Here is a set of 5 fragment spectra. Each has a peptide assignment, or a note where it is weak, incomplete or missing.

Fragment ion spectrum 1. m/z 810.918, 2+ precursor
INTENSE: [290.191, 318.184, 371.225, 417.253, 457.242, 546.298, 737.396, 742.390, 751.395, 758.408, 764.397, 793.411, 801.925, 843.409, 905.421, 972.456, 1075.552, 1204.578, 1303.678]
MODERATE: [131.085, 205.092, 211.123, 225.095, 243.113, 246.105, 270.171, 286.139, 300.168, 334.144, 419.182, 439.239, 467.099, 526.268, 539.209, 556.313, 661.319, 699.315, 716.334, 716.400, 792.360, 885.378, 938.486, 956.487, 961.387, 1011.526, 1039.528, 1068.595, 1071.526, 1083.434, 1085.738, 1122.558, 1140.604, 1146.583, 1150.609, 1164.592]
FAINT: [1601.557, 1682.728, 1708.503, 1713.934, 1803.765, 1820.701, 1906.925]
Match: FGIVEGLM(ox)TTVHSIT 99%
Molecular formula: C72H117N17O23S | Monoisotopic mass: 1619.8229 Da | Intensity explained: 51% | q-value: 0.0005 | Observed mass: 1619.821 Da
Fragment assignments: 457.24 y4; 556.31 y5; 758.41 y7; 1075.55 y10; 1204.58 y11; 1303.68 y12; 737.40 y14 2+; 318.18 b3; 417.25 b4; 546.30 b5; 716.40 b7; 1164.59 b11; 751.40 b14 2+; 439.24 y4-H2O; 1140.60 y11-CH4SO; 300.17 b3-H2O; 1146.58 b11-H2O; 742.39 b14-H2O 2+; 290.19 a3; 801.93 parent-H2O 2+

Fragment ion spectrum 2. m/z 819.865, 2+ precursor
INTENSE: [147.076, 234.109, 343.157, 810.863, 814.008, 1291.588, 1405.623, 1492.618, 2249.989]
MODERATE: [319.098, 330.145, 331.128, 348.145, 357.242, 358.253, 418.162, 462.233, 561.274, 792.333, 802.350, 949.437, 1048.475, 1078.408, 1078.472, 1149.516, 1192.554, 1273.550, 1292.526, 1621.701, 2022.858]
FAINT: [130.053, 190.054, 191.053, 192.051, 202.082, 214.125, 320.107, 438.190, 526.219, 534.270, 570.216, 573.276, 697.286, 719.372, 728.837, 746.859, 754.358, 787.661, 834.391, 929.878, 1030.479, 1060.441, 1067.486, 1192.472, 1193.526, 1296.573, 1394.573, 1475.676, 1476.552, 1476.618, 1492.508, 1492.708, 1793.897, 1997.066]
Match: GGLDFTKDDENVNSQ 99%
Molecular formula: C67H103N19O29 | Monoisotopic mass: 1637.7169 Da | Intensity explained: 51% | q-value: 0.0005 | Observed mass: 1637.715 Da
Fragment assignments: 147.08 y1; 234.11 y2; 348.15 y3; 1048.48 y9; 1149.52 y10; 1296.57 y11; 343.16 b4; 719.37 b7; 834.39 b8; 949.44 b9; 1078.47 b10; 1291.59 b12; 1405.62 b13; 330.15 y3-H2O; 331.13 y3-NH3; 1394.57 y12-NH3; 697.29 y12-H2O 2+; 573.28 b6-H2O; 1060.44 b10-H2O; 1273.55 b12-H2O; 810.86 parent-H2O 2+; 202.08 internal NS

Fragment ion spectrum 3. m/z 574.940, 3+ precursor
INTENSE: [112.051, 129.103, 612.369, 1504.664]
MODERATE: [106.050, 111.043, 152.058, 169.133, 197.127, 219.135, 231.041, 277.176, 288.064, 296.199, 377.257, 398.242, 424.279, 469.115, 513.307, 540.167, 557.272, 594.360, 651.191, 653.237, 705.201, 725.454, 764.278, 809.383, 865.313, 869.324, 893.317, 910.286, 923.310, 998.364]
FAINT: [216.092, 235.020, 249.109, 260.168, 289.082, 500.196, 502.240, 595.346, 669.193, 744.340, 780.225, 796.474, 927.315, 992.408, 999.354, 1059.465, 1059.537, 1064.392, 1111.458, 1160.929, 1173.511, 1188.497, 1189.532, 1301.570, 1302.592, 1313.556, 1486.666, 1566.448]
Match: TSKPVVIADC(gsh)GQIS 35% or none of these 65%
Observed mass: 1721.798 Da
Fragment assignments: 106.05 y1; 219.14 y2; 927.32 y6; 998.36 y7; 1111.46 y8; 513.31 b5; 612.37 b6; 725.45 b7; 1504.66 b12; 809.38 b13 2+; 910.29 y6-NH3; 594.36 b6-H2O; 595.35 b6-NH3; 1301.57 b10-H2O; 1302.59 b10-NH3; 1486.67 b12-H2O; 744.34 b12-NH3 2+; 296.20 internal PVV

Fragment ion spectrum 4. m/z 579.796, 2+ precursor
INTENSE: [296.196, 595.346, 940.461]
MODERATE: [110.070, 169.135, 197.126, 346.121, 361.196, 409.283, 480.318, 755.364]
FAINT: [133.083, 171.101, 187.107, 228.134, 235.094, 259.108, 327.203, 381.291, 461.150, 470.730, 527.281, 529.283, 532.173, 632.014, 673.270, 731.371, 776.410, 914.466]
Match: PVVIADC(cam)GQIS 99%
Molecular formula: C49H83N13O17S | Monoisotopic mass: 1157.5751 Da | Intensity explained: 65% | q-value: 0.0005 | Observed mass: 1157.577 Da
Fragment assignments: 197.13 b2; 296.20 b3; 409.28 b4; 480.32 b5; 595.35 b6; 755.36 b7; 940.46 b9; 169.14 a2; 346.12 internal C(cam)GQ

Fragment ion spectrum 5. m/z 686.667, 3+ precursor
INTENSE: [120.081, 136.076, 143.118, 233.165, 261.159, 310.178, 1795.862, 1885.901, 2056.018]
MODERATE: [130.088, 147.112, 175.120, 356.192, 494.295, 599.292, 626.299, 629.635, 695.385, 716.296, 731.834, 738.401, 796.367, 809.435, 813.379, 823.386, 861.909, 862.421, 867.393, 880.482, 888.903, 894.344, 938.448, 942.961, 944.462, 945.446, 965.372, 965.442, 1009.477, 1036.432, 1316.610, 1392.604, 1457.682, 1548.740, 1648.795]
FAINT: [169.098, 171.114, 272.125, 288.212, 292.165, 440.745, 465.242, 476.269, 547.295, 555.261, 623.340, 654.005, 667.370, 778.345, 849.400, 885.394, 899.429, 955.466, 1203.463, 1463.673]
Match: PAINSIAAAAAAAATS(ph)AGHADR 85% or PAINSIAAAAAAAAT(ph)SAGHADR 15%
Same sequence; the site is what is uncertain.
Molecular formula: C82H137N28O32P | Monoisotopic mass: 2056.9691 Da | Intensity explained: 24% | Observed mass: 2056.979 Da
Fragment assignments (best match): 175.12 y1; 555.26 y5; 626.30 y6; 894.34 y8; 965.37 y9; 1036.43 y10; 731.83 y16 2+; 888.90 y19 2+; 945.45 y20 2+; 169.10 b2; 667.37 b7; 738.40 b8; 880.48 b10; 849.40 b19 2+; 796.37 y8-H3PO4; 867.39 y9-H3PO4; 938.45 y10-H3PO4; 1009.48 y11-H3PO4; 823.39 y18-NH3 2+; 465.24 b5-H2O; 654.01 parent-H3PO4 3+

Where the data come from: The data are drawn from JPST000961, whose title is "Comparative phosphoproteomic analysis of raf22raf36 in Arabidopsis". The sample material stems from Arabidopsis thaliana. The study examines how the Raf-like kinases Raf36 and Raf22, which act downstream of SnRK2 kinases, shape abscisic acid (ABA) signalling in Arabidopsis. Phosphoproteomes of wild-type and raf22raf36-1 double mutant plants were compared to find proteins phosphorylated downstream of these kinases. Digestion: trypsin. Which instrument? TripleTOF 5600.